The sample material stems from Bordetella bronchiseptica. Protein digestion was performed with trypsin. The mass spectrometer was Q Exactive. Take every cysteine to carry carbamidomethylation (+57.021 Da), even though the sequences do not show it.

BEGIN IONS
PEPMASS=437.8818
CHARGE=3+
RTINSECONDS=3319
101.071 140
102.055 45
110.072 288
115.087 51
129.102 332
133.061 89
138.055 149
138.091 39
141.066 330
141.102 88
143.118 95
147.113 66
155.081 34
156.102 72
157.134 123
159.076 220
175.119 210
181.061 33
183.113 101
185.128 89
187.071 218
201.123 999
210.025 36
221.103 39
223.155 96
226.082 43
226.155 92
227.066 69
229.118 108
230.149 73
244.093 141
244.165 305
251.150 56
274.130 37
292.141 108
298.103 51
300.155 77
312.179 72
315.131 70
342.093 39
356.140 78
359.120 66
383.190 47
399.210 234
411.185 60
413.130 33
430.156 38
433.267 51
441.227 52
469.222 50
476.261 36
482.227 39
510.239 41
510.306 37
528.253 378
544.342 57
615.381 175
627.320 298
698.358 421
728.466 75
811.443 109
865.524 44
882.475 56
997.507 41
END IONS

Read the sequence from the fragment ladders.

Precursor m/z 437.8818 at 3+ works out to 1310.624 Da neutral mass.

y series, read from the C-terminus, beginning at water plus a proton (19.018):
y1 175.119: +156.101 = R
y2 312.179: +137.060 = H
y3 399.210: +87.031 = S
y4 528.253: +129.043 = E
y5 627.320: +99.067 = V
y6 698.358: +71.038 = A
y7 811.443: +113.085 = L/I
y8 882.475: +71.032 = A
y9 997.507: +115.032 = D
Taking the last y ion from MH+ leaves 314.12 = possibly Q + W

b ions read from the N-terminal end; the starting point is a proton (1.007):
b? 187.071: +186.064 = possibly W, or A + D, or E + G
b? 315.131: +128.060 = Q
b? 430.156: +115.025 = D

That gives [gap 186.064]QDALAVESHR; these steps do not settle the rest. L = Leu or Ile.

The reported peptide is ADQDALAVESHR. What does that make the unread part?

Gap 186.064 -> AD (186.064)
The whole peptide comes to 1310.621 Da, against 1310.624 measured.

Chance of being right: 0.99
Peak labels: y(1) (175.119), y(2) (312.179), y(3) (399.210), y(4) (528.253), y(5) (627.320), y(6) (698.358), y(7) (811.443), y(8) (882.475), y(9) (997.507), b(2) (187.071), b(3) (315.131), b(4) (430.156), y(4)-H2O (510.239), b(3)-NH3 (298.103), b(4)-NH3 (413.130), a(2) (159.076), internal-DQD (359.120), imm(Q) (101.071), imm(E) (102.055), imm(H) (110.072)
Likely co-fragmented peptide: DLAM[Oxidation]HIAATKPK/3 at m/z 437.91, with y(1) (147.113), b(2) (229.118), y(2) (244.165), b(3) (300.155), y(5) (544.342), y(6) (615.381), y(7) (728.466), y(8) (865.524)